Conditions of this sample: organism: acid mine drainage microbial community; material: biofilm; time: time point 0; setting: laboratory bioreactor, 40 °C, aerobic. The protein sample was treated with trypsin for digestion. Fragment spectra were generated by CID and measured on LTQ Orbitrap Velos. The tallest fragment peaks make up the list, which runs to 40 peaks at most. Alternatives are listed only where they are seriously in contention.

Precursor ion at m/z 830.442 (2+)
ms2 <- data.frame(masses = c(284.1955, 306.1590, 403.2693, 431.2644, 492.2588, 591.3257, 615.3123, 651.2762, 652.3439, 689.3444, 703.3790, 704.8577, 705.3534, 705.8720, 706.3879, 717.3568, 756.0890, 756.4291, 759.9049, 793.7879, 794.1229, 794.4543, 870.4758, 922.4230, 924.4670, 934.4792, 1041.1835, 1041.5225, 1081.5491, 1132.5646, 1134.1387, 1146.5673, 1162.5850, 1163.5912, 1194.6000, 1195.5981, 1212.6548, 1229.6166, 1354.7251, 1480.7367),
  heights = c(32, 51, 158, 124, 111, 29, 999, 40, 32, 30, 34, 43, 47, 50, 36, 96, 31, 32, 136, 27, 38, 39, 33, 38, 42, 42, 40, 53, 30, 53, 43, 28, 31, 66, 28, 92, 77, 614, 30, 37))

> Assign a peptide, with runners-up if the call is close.
LLGFPPLTAVTEDMR - 99%

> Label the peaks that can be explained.
  615.31 y(11)²⁺
  1229.62 y(11)
  403.27 a(4)
  431.26 b(4)
  717.36 y(13)²⁺
  1132.56 y(10)
  306.16 y(2)
  651.28 y(5)
  922.42 y(8)
  284.20 b(3)
  1354.73 b(13)

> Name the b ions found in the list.
b3, b4 and b13.